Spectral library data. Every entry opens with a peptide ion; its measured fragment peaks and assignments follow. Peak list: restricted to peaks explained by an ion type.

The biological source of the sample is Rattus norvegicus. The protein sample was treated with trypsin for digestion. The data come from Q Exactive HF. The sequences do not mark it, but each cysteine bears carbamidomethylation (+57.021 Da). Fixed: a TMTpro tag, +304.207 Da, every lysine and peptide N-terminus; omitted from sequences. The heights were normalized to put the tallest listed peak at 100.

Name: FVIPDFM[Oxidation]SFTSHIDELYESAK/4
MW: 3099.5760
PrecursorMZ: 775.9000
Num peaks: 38
110.071 10 H immonium
120.081 21 F immonium
136.076 78 Y immonium
213.087 8 int(PD)
265.118 6 int(YE-CO)
293.113 7 int(YE)
305.214 7 whole tag
360.155 5 int(PDF)
451.320 76 y1
452.283 16 b1
507.191 5 int(PDFM[Oxidation])
522.357 46 y2
551.352 43 b2
609.389 56 y3
636.441 4 a3
664.436 76 b3
720.423 9 y4-H2O
738.432 26 y4
876.516 25 b5
901.496 9 y5
1023.586 6 b6
1505.768 5 b10
1665.856 5 b12-CH4SO
1701.864 10 a12
1711.851 10 b12-H2O
1729.854 15 b12
1778.941 5 b13-CH4SO
1842.941 13 b13
1893.970 14 b14-CH4SO
1957.970 25 b14
2023.016 33 b15-CH4SO
2059.017 21 a15
2069.000 8 b15-H2O
2087.012 100 b15
2136.100 15 b16-CH4SO
2172.103 12 a16
2200.097 45 b16
2363.163 6 b17
Match confidence: secure, 99%